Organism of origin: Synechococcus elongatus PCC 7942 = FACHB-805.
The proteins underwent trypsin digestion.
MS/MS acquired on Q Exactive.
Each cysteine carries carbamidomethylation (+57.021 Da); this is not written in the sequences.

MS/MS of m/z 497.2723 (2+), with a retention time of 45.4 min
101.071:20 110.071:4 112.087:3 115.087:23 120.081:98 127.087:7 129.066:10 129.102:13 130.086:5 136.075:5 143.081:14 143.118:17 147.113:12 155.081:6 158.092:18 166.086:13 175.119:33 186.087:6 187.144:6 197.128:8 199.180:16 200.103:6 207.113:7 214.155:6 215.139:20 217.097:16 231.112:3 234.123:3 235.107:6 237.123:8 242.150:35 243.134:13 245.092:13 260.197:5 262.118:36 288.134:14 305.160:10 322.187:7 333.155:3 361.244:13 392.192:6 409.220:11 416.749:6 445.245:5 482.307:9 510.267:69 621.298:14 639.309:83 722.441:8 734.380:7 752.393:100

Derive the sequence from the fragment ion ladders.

Precursor at m/z 497.2723 and 2+, hence neutral mass 992.530 Da.

y series, C-terminal residue first, counted from water plus a proton (19.018):
y1 175.119: +156.101 = R
y2 322.187: +147.068 = F
y3 409.220: +87.033 = S
y4 510.267: +101.047 = T
y5 639.309: +129.042 = E
y6 752.393: +113.084 = L/I
Remainder from the last y ion to MH+: 241.14 = maybe L/I + Q; order not shown

b-ion ladder, read starting at the N-terminus, from a single proton (1.007):
b? 129.066: +128.059 = maybe Q, or A + G; order not shown
b? 242.150: +113.084 = L/I

Putting the steps together: [gap 128.059]LLETSFR. This is not a full sequence. L stands for leucine or isoleucine, which have the same mass.

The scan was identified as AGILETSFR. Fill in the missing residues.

- AG: calculated 128.059, observed 128.059
Peptide mass: 992.529 Da (calculated).

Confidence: 99%
Ion assignments:
m/z 101.071: a2
m/z 112.087: imm(R-NH3)
m/z 120.081: imm(F)
m/z 129.066: b2
m/z 158.092: y1-NH3
m/z 175.119: y1
m/z 207.113: int. SF-CO
m/z 214.155: a3
m/z 215.139: int. LE-CO
m/z 217.097: int. SF-H2O
m/z 235.107: int. SF
m/z 242.150: b3
m/z 243.134: int. LE
m/z 305.160: y2-NH3
m/z 322.187: y2
m/z 392.192: y3-NH3
m/z 409.220: y3
m/z 510.267: y4
m/z 621.298: y5-H2O
m/z 639.309: y5
m/z 734.380: y6-H2O
m/z 752.393: y6